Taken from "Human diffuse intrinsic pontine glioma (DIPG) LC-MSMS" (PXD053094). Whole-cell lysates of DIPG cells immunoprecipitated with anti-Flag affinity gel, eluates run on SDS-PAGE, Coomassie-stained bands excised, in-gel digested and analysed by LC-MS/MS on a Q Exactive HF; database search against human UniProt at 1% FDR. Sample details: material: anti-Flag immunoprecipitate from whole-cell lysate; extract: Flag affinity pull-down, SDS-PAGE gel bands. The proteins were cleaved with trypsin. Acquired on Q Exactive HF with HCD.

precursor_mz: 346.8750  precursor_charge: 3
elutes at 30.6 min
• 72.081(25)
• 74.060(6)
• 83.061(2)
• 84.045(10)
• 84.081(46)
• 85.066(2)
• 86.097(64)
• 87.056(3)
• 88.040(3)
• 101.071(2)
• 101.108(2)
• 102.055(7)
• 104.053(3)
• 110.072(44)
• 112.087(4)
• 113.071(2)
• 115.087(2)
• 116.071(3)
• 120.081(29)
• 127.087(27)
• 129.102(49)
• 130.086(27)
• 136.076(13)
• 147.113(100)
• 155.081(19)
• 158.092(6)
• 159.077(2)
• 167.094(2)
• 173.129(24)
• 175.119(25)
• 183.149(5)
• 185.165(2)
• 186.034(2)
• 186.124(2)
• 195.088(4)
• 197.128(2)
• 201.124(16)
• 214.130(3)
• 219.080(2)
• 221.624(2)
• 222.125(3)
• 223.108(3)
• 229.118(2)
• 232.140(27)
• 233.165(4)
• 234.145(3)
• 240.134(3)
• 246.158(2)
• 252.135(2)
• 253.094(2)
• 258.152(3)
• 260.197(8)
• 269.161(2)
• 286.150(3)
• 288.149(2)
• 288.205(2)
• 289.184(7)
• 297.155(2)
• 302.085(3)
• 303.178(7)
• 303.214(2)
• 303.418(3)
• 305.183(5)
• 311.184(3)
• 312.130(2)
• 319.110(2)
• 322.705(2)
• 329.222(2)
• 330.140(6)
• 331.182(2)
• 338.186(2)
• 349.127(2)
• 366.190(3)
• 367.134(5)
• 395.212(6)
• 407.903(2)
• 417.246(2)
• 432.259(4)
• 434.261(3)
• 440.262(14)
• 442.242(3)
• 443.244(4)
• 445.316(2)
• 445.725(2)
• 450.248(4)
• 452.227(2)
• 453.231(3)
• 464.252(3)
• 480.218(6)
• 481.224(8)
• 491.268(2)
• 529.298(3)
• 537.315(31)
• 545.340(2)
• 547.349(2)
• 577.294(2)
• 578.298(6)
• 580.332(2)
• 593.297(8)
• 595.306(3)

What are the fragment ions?
147.113 (y1), 86.097 (imm(L/I)), 129.102 (y1-H2O), 84.081 (imm(K-NH3)), 110.072 (imm(H)), 130.086 (y1-NH3), 260.197 (y2), 303.178 (b5++), 74.060 (y1++), 395.212 (b3), 112.087 (imm(R-NH3)), 258.152 (b2), 434.261 (y4), 101.108 (imm(K)), 338.186 (b6-NH3++), 547.349 (y5), 322.705 (y6++), 329.222 (y3-H2O)

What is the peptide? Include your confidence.
TRHPISSLK, probability 98%

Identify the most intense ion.
It is y1 at m/z 147.113: the last residue (K), charge 1+.

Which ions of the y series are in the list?
y1, y2, y4, y5 and y6.

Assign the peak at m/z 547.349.
For m/z 547.349, the assignment is y5: the last 5 residues (ISSLK), charge 1+.